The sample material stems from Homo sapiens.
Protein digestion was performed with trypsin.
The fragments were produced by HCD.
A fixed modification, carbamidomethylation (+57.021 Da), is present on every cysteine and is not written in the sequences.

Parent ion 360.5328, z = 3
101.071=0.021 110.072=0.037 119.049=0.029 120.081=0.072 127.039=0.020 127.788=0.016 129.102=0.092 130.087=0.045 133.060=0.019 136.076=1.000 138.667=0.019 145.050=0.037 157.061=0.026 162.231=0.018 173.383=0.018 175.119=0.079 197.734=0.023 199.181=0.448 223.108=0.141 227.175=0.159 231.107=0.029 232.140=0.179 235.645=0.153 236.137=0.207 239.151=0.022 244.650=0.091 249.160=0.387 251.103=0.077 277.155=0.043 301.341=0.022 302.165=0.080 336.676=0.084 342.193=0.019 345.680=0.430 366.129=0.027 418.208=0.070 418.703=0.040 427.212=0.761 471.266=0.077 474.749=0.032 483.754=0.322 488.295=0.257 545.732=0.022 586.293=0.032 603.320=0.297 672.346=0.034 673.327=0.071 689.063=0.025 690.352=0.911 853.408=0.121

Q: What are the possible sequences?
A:
- ILYSDQKGR, probability 99%

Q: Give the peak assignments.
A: 175.119 [y1] | 232.140 [y2] | 488.295 [y4] | 244.650 [y4++] | 603.320 [y5] | 302.165 [y5++] | 690.352 [y6] | 345.680 [y6++] | 853.408 [y7] | 427.212 [y7++] | 483.754 [y8++] | 227.175 [b2] | 471.266 [y4-NH3] | 236.137 [y4-NH3++] | 586.293 [y5-NH3] | 672.346 [y6-H2O] | 673.327 [y6-NH3] | 336.676 [y6-H2O++] | 418.208 [y7-H2O++] | 418.703 [y7-NH3++] | 474.749 [y8-H2O++] | 199.181 [a2] | 223.108 [internal YS-CO] | 249.160 [internal LY-CO] | 251.103 [internal YS] | 277.155 [internal LY] | 366.129 [internal YSD] | 101.071 [Q immonium] | 136.076 [Y immonium]

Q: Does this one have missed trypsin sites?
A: Missed after K7; count 1.

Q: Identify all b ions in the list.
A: b2.

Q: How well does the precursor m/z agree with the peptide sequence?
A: The calculated m/z is 360.5330, so the error is -0.5 ppm.